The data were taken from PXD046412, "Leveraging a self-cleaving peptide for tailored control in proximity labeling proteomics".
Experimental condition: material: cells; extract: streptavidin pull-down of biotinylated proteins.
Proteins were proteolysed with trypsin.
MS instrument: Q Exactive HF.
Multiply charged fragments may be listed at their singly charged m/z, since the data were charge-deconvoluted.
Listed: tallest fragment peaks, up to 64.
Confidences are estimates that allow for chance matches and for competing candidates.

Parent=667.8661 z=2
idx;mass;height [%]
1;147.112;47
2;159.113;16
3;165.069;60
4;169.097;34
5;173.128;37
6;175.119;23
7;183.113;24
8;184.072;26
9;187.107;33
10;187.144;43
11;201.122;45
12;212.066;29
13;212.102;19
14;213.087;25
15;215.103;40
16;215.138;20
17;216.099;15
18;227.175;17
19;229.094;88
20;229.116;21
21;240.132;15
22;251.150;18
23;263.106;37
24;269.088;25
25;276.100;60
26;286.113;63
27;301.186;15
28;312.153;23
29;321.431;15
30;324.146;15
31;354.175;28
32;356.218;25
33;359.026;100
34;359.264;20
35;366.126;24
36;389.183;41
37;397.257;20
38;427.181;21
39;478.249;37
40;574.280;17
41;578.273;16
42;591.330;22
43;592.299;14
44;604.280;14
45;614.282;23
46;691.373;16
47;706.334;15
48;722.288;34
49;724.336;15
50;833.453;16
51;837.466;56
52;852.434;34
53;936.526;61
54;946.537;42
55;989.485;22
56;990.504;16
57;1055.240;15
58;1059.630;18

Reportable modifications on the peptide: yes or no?
Yes, this peptide has oxidation on M1.

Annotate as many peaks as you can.
- y1, 147.112
- b2-CH4SO, 212.102
- b2, 276.100
- b3, 389.183
- y4, 478.249
- y5, 591.330
- b5-NH3, 614.282
- y7, 833.453
- y8, 946.537
- y9, 1059.630

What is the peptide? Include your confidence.
M[Oxidation]QLLEIITTEK
Confidence: 99%

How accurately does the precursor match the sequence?
+1.0 ppm, based on a calculated m/z of 667.8654.

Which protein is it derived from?
Trifunctional enzyme subunit alpha, mitochondrial (HADHA, P40939), residues 506 to 516.

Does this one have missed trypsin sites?
The peptide contains none.

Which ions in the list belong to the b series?
b2 and b3.